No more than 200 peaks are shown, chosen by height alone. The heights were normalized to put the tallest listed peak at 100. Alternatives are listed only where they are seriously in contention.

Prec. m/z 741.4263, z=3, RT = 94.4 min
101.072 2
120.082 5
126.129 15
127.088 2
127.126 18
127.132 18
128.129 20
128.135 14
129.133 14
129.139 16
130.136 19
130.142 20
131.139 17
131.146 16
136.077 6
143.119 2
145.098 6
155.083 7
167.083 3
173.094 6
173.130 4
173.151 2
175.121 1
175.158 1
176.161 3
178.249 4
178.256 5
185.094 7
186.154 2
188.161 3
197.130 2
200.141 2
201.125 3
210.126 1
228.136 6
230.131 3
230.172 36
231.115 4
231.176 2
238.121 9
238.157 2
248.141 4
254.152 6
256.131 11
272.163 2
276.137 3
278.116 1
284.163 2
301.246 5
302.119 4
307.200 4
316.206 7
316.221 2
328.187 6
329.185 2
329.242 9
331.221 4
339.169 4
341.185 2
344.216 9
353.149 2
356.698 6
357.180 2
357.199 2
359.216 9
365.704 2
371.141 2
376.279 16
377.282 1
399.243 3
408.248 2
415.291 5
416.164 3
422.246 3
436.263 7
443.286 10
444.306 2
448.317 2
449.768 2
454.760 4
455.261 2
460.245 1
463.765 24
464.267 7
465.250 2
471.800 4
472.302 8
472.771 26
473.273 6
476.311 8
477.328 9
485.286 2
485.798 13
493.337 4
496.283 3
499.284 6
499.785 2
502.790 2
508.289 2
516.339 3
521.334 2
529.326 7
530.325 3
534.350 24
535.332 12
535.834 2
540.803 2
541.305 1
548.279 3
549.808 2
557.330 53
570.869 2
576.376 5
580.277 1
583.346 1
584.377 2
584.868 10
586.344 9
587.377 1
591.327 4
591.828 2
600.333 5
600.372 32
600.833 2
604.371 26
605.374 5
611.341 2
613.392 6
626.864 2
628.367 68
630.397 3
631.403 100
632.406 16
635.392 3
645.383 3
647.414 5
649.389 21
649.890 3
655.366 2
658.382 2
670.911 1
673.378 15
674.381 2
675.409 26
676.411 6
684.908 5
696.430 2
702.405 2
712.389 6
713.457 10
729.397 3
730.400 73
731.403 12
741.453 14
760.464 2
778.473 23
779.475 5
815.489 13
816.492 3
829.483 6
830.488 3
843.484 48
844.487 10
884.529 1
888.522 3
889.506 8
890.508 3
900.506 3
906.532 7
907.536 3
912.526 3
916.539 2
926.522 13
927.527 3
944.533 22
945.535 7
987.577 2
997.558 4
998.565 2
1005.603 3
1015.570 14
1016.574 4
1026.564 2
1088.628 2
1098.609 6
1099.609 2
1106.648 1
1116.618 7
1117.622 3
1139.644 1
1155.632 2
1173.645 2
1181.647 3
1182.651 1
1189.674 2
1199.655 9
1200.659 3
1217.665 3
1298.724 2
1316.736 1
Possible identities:
* (+229.16)-ELGGSGITATTVQFPGTK(+229.16) 99%
Modifications: a TMT 6/10/11-plex tag on the N-terminus and a TMT 6/10/11-plex tag on K18; Chemical formula: C93[13C]8H166N22[15N]2O31; Monoisotopic mass: 2221.2360 Da; Precursor error: +9.5 ppm; Source protein: Flagellar Assembly Protein A N-terminal region domain-containing protein (Dhaf_4099, B8FTL6); Protein positions: 536-553; Species: Desulfitobacterium hafniense; Precursor neutral mass: 2221.257 Da; Order not fixed by the main ion series: none
Matched peaks:
101.07: imm(Q)
120.08: imm(F)
126.13: reporter
127.09: int(PG-CO)
127.13: reporter
127.13: reporter
128.13: reporter
128.14: reporter
129.13: reporter
129.14: reporter
130.14: reporter
130.14: reporter
131.14: reporter
131.15: reporter
145.10: int(TA-CO)
155.08: int(PG)
173.09: int(TA)
173.13: int(TV-CO)
200.14: int(VQ-CO)
201.13: int(TV)
228.14: int(VQ)
230.17: cleaved tag
231.18: cleaved tag isotope
238.12: int(PGT-H2O)
248.14: int(QF-CO)
254.15: int(GIT-H2O)
256.13: int(PGT)
272.16: int(GIT)
276.14: int(QF)
307.20: y4-H2O++
316.21: y4++
329.19: int(TVQ)
331.22: a1
359.22: b1
376.28: y1
377.28: y1 isotope
444.31: a2
472.30: b2
477.33: y2
516.34: y3-H2O
529.33: b3
530.33: b3 isotope
534.35: y3
586.34: b4
613.39: y4-H2O
631.40: y4
632.41: y4 isotope
645.38: a5
655.37: b5-H2O
673.38: b5
674.38: b5 isotope
702.41: a6
712.39: b6-H2O
730.40: b6
731.40: b6 isotope
760.46: y5-H2O
778.47: y5
779.48: y5 isotope
815.49: a7
816.49: a7 isotope
843.48: b7
844.49: b7 isotope
888.52: y6-H2O
889.51: y6-NH3
890.51: y6-NH3 isotope
906.53: y6
907.54: y6 isotope
916.54: a8
926.52: b8-H2O
927.53: b8-H2O isotope
944.53: b8
945.54: b8 isotope
987.58: a9
997.56: b9-H2O
998.57: b9-H2O isotope
1005.60: y7
1015.57: b9
1016.57: b9 isotope
1088.63: a10
1098.61: b10-H2O
1099.61: b10-H2O isotope
1106.65: y8
1116.62: b10
1117.62: b10 isotope
1189.67: a11
1199.66: b11-H2O
1200.66: b11-H2O isotope
1217.67: b11
1298.72: b12-H2O
1316.74: b12

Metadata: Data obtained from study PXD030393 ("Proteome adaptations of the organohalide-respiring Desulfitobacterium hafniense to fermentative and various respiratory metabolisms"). Source species: Desulfitobacterium hafniense DCB-2. Sample conditions: strain: DCB-2; material: cells; extract: OFF-Gel peptide fraction; fraction: 07. Enzymatic digestion was performed using trypsin. MS2 spectra: HCD, acquired on Orbitrap Fusion Lumos.